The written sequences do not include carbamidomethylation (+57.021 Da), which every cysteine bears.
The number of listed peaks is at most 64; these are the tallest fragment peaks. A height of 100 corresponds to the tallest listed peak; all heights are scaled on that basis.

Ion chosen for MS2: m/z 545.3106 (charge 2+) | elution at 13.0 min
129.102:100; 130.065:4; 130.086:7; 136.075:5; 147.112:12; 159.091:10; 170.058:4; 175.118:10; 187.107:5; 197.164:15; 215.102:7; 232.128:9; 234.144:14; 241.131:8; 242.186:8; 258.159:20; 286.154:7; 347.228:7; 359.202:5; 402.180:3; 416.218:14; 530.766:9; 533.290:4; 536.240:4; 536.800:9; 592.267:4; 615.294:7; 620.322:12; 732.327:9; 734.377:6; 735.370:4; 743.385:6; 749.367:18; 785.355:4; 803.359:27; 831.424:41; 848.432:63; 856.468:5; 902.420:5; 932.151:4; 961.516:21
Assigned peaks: 129.102 = y(1)-H2O | 130.086 = y(1)-NH3 | 147.112 = y(1) | 234.144 = y(2) | 242.186 = b(2) | 347.228 = y(3) | 533.290 = y(5) | 536.800 = parent-NH3++ | 620.322 = y(6) | 743.385 = b(7) | 749.367 = y(7) | 848.432 = y(8) | 856.468 = b(8) | 961.516 = y(9)
Assignment: KIVESGEISK
Match probability: 99%
Mods: none
Molecular formula: C47H84N12O17
Precursor mass error: -1.0 ppm
Explained intensity: 53%
Species: Caenorhabditis elegans

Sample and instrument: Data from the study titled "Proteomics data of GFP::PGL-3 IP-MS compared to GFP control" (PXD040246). The sample material stems from Caenorhabditis elegans. Experimental condition: material: embryos; treatment: heat stress (26 °C); extract: GFP-Trap immunoprecipitation. Protein cleavage by trypsin. Acquisition: HCD on Orbitrap Exploris 480.